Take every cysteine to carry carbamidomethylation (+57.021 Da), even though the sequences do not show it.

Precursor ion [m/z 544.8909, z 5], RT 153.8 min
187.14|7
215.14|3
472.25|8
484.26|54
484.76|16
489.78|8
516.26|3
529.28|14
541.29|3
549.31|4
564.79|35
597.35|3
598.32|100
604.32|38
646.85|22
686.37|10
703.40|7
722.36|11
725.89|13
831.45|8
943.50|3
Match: RQQAIYAHLNPWIANGSIHAVTMK at M+1 (90%)
Modifications: none | Explained intensity: 75% | Cleavages seen: 12 of 23 | Observed mass: 2719.418 Da (M+1 peak) | Residues the ladder does not order: R1-A4, Y6-A7, W12-I13, G16-I18, A20-K24
Peak labels:
y9(2+) 472.25
b4 484.26
b8(2+) 484.76
y10(2+) 529.28
b9(2+) 541.29
y5 549.31
y11(2+) 564.79
b5 597.35
b10(2+) 598.32
b11(2+) 646.85
y6 686.37
b7 831.45
y9 943.50

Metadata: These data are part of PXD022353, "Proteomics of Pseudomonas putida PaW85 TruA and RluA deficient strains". Taxonomy: Pseudomonas putida KT2440. Sample conditions: strain: PaW85 (KT2440 isogenic); material: whole cells; genotype: wild type; medium: M9 glucose + casamino acids; time: mid-log phase. Digested with trypsin. The measurements were made on LTQ Orbitrap XL.